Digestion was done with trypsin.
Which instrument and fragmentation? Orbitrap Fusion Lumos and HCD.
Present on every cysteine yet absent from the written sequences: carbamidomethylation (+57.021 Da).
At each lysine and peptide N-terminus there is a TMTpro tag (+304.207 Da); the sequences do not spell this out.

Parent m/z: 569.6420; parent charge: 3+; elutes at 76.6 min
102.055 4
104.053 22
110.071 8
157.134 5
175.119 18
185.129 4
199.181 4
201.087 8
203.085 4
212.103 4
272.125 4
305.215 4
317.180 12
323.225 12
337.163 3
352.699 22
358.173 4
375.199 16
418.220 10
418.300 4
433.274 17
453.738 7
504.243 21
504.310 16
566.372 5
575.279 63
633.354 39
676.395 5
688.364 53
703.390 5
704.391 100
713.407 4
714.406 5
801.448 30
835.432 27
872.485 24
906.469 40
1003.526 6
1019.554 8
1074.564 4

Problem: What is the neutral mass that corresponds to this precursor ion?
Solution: By the relation M = (m/z − 1.00728) × 3, M is 1705.904 Da.

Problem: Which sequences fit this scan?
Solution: QAEAMALLAEAER
Confidence: very high
Could also be: none

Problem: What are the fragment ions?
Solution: 102.055: Imm-E | 104.053: Imm-M | 157.134: int. AL-CO | 175.119: y1 | 185.129: int. AL | 201.087: int. AE | 203.085: int. AM | 272.125: int. AEA | 305.215: whole tag | 358.173: y3-NH3 | 375.199: y3 | 433.274: b1 | 504.243: y4 | 504.310: b2 | 575.279: y5 | 633.354: b3 | 676.395: a4 | 688.364: y6 | 704.391: b4 | 801.448: y7 | 835.432: b5 | 872.485: y8 | 906.469: b6 | 1003.526: y9 | 1019.554: b7 | 1074.564: y10